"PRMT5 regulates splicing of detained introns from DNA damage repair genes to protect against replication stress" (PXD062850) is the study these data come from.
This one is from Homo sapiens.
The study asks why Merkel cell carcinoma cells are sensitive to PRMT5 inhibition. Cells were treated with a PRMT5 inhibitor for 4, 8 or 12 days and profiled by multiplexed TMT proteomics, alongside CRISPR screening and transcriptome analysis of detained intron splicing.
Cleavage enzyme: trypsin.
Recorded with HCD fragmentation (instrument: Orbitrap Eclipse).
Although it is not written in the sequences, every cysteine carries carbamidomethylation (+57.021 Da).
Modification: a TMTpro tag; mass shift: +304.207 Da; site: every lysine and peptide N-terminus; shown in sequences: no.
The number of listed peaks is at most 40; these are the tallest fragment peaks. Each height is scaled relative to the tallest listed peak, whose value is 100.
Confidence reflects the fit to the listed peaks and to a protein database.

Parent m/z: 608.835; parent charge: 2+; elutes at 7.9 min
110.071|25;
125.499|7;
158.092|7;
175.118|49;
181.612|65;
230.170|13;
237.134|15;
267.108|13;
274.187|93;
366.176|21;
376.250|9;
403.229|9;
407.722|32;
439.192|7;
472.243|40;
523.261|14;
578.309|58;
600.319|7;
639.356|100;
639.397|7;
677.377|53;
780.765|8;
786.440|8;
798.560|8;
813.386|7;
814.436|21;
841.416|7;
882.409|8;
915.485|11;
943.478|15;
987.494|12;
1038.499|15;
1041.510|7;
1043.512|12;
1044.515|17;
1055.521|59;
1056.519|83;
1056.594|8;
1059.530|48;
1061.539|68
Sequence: ASDVHEVR (confidence 0.99)
Modifications: only the fixed ones; Chemical formula: C45[13C]7H86N14[15N]2O17; Calculated mass: 1215.6532 Da; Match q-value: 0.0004; Species: Homo sapiens; Observed mass: 1215.655 Da
Assigned peaks:
ion	m/z
H immonium	110.071
y1-NH3	158.092
y1	175.118
internal VH	237.134
internal HE	267.108
y2	274.187
internal VHE	366.176
b1	376.250
y3	403.229
b5²⁺	407.722
internal SDVH	439.192
b6²⁺	472.243
y4-NH3	523.261
b3	578.309
precursor-NH3²⁺	600.319
y5	639.356
b4	677.377
a5	786.440
b5	814.436
y7	841.416
a6	915.485
b6	943.478